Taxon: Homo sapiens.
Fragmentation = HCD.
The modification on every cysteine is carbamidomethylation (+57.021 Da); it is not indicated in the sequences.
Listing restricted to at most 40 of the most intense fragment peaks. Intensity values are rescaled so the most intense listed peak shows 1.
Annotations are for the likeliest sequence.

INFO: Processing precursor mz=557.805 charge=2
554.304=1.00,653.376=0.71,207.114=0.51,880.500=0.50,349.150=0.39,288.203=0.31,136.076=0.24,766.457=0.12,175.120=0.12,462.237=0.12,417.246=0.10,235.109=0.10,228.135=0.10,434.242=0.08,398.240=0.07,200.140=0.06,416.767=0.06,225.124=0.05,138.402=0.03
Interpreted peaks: immonium Y (136.08) | y1 (175.12) | int NL-CO (200.14) | a2 (207.11) | int NL (228.14) | b2 (235.11) | y2 (288.20) | b3 (349.15) | y3 (417.25) | a4 (434.24) | b4 (462.24) | y4 (554.30) | y5 (653.38) | y6 (766.46) | y7 (880.50)
Best hit: AYNLVHELR
Probability correct: 0.99
Formula: C50H79N15O14
Observed mass: 1113.595 Da
Residues the ladder does not order: A1-Y2